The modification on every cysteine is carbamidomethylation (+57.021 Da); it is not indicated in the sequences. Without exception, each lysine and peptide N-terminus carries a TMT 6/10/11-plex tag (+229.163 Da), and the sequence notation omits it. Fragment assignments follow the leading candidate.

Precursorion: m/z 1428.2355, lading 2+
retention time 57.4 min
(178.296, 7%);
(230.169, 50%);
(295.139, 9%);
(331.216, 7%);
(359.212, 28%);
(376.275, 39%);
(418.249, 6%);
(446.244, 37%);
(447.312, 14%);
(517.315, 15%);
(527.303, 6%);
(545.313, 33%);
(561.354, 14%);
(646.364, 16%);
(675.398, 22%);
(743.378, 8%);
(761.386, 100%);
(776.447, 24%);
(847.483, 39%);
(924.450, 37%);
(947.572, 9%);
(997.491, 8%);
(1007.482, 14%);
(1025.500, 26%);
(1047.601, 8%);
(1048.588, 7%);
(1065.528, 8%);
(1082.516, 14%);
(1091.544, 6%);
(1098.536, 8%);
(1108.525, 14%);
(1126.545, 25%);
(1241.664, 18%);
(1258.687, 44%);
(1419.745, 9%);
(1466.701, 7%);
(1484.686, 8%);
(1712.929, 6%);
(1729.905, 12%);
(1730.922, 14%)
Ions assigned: 761.386 b5+, 230.169 cleaved tag, 1258.687 y10+, 847.483 y6+, 376.275 y1+, 924.450 b6+, 446.244 b2+, 545.313 b3+, 359.212 b1+, 1025.500 b7+, 1126.545 b8+, 776.447 y5+, 675.398 y4+, 1241.664 y10-NH3+, 646.364 b4+, 517.315 a3+, 447.312 y2+, 561.354 y3+, 1108.525 b8-H2O+, 1007.482 b7-H2O+, 743.378 b5-H2O+, 1484.686 b12+, 1047.601 y8+, 331.216 a1+, 418.249 a2+, 527.303 b3-H2O+
Shortlist:
1) ESVTDYTTPSSSLPNTVATNNAK [confident]
Monoisotopic mass: 2854.4602 Da
Mass error: -1.3 ppm
Explained intensity: 84%
Bonds covered: 17 of 22
Source protein: Protein PRRC2C (Prrc2c, Q3TLH4)
Observed mass: 2854.456 Da

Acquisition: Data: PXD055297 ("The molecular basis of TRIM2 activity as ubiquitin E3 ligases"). The study's record names Homo sapiens and Mus musculus. Cleavage enzyme: trypsin. Fragmentation type: HCD.